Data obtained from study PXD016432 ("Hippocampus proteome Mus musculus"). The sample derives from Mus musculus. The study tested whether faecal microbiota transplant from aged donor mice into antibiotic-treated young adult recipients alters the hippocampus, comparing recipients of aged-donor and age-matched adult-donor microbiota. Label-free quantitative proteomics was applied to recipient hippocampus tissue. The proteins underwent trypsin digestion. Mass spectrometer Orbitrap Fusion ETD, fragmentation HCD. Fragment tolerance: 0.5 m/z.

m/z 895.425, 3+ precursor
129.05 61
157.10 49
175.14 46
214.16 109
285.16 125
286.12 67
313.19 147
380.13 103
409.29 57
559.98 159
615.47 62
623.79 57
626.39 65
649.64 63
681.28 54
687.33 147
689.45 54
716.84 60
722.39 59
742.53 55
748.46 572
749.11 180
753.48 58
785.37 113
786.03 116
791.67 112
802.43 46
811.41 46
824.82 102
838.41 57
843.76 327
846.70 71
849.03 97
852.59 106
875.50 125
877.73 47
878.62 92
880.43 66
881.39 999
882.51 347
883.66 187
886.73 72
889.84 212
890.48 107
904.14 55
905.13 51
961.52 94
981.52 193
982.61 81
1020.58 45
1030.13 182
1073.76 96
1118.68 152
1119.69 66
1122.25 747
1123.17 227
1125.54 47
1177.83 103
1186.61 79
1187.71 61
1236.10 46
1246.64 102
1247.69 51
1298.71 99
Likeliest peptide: [Carbamyl]-LGVEPSHDDC[Carbamidomethyl]VSVQHVC[Carbamidomethyl]TIVSFR
Confidence: 0.85
Alternatives: n/a
PTMs: carbamylation on the N-terminus, carbamidomethylation on C10 and carbamidomethylation on C17 | Calculated mass: 2683.2483 Da | Share of listed intensity explained: 61% | Protein match: Hexokinase-1 (Hk1, P17710) | Position in protein: 415-437 | Organism: Mus musculus | Neutral mass: 2683.253 Da | Order not shown by the fragments: C10-V11, S12-V13, T18-V20, S21-F22
Fragment assignments: 129.05: a1, 175.14: y1, 214.16: b2, 285.16: a3, 313.19: b3, 409.29: y3, 559.98: y9^2, 623.79: y10^2, 626.39: b6, 687.33: y17^3, 716.84: y12^2, 722.39: y6, 748.46: y19^3, 791.67: y20^3, 824.82: y21^3, 843.76: y22^3, 846.70: y14^2, 852.59: b15^2, 882.51: y7, 883.66: y7 iso1, 889.84: precursor-H2O^3, 904.14: y15^2, 961.52: y16^2, 981.52: y8, 982.61: y8 iso1, 1030.13: y17^2, 1073.76: y18^2, 1118.68: y9, 1119.69: y9 iso1, 1122.25: y19^2, 1125.54: a10, 1186.61: y20^2, 1236.10: y21^2, 1246.64: y10, 1247.69: y10 iso1